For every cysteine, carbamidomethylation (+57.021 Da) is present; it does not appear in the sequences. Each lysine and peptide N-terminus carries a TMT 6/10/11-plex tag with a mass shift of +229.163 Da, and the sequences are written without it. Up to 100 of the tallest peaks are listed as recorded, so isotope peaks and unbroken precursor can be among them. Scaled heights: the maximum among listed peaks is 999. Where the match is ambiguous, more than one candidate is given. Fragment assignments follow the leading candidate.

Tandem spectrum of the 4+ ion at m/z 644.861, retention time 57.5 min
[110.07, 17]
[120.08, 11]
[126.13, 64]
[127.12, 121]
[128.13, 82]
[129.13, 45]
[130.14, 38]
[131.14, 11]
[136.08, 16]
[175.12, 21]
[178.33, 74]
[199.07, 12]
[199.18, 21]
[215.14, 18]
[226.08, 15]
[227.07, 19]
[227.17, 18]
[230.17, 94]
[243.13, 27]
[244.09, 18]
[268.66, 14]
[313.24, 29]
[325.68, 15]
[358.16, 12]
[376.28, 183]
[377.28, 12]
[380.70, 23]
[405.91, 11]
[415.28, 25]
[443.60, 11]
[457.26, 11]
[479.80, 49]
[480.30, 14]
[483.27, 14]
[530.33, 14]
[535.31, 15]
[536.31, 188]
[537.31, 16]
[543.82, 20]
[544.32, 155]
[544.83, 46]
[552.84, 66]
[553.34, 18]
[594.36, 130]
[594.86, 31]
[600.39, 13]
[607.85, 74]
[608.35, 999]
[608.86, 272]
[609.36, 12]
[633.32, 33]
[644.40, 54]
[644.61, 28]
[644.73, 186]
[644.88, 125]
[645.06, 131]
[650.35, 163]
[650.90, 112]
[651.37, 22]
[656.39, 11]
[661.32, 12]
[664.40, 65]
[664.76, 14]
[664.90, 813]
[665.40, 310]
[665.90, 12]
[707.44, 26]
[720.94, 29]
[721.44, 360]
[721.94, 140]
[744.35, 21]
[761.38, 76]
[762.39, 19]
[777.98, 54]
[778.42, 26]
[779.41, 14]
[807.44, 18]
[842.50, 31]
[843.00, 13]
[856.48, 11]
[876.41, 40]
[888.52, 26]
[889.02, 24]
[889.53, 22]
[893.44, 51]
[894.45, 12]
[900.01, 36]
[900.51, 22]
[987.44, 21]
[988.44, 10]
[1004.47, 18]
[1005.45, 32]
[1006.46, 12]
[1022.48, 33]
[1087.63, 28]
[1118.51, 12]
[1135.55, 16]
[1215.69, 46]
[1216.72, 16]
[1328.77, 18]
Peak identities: 126.13 = tag reporter; 127.12 = tag reporter; 128.13 = tag reporter; 129.13 = tag reporter; 130.14 = tag reporter; 131.14 = tag reporter; 199.18 = internal II-CO; 215.14 = internal LE-CO; 227.17 = internal II; 230.17 = intact tag; 243.13 = internal LE; 244.09 = internal DQ; 268.66 = y2(2+); 325.68 = y3(2+); 358.16 = internal LED; 376.28 = y1; 377.28 = y1 isotope; 415.28 = b3(2+); 479.80 = b4(2+); 480.30 = b4(2+) isotope; 536.31 = y2; 537.31 = y2 isotope; 544.32 = b5(2+); 544.83 = b5(2+) isotope; 608.35 = b6(2+); 608.86 = b6(2+) isotope; 609.36 = b6(2+) 2nd isotope; 633.32 = y3-NH3; 650.35 = y3; 664.90 = b7(2+); 665.40 = b7(2+) isotope; 665.90 = b7(2+) 2nd isotope; 721.44 = b8(2+); 721.94 = b8(2+) isotope; 761.38 = y4-NH3; 762.39 = y4-NH3 isotope; 777.98 = b9(2+); 842.50 = b10(2+); 843.00 = b10(2+) isotope; 876.41 = y5-NH3; 893.44 = y5; 894.45 = y5 isotope; 900.01 = b11(2+); 900.51 = b11(2+) isotope; 1004.47 = y6-H2O; 1005.45 = y6-NH3; 1006.46 = y6-NH3 isotope; 1022.48 = y6; 1087.63 = b5; 1135.55 = y7; 1215.69 = b6
Best match: KLEEEQIILEDQNCK
Match probability: 99%
Mods: only the fixed ones; Bond coverage: 12 of 14; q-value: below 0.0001; Species: Homo sapiens; Order taken from the database: K1-E3

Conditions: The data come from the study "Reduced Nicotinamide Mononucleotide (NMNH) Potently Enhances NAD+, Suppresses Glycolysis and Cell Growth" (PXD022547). Origin (species): Homo sapiens. Experimental condition: material: cultured cells. Digestion protease: trypsin. Data were collected with HCD fragmentation on Orbitrap Fusion Lumos.